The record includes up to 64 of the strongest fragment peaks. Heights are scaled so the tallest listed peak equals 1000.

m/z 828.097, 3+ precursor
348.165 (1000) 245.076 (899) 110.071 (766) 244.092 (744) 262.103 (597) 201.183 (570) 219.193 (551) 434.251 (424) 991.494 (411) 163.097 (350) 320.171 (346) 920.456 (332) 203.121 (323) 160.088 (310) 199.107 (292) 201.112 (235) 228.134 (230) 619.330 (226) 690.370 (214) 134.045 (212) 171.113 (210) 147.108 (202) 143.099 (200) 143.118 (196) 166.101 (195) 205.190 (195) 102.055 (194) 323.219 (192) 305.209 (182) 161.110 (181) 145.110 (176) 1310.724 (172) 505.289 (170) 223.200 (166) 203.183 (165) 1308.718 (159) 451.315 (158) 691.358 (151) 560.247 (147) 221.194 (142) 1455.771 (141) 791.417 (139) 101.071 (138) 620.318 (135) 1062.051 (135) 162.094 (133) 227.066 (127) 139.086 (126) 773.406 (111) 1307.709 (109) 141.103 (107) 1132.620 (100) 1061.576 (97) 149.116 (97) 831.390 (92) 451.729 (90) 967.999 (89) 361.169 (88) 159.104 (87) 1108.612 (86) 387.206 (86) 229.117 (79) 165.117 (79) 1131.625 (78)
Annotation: 245.08 (y2-NH3), 244.09 (y2-H2O), 262.10 (y2), 434.25 (b1), 991.49 (b7), 920.46 (b6), 619.33 (b3), 690.37 (b4), 134.05 (y1), 102.06 (immonium E), 305.21 (cleaved tag), 505.29 (b2), 1308.72 (y9 isotope), 791.42 (b5), 101.07 (immonium Q), 773.41 (b5-H2O), 1307.71 (y9), 968.00 (b13-NH3++), 361.17 (y3)
Best candidate: [iTRAQ8plex]-EANATEAPSK[iTRAQ8plex]DQTVAVQD
Probability correct: 99%
Theoretical neutral mass: 2481.2808 Da; Bond coverage: 11 of 17; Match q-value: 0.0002; Species: Acanthochromis polyacanthus

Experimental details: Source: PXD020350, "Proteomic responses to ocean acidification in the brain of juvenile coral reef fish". Taxonomy: Acanthochromis polyacanthus. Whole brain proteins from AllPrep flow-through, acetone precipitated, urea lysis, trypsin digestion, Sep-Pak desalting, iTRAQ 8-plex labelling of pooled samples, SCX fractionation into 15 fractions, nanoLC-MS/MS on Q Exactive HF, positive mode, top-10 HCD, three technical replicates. Experimental condition: material: whole brain; time: juvenile, 5 weeks old; extract: protein, tryptic peptides, SCX fractionated; mixed channels: control and elevated CO2 (short-term, long-term, inter-generational) for sensitive and tolerant parental phenotypes. Enzymatic digestion was performed using trypsin. MS used: Q Exactive HF.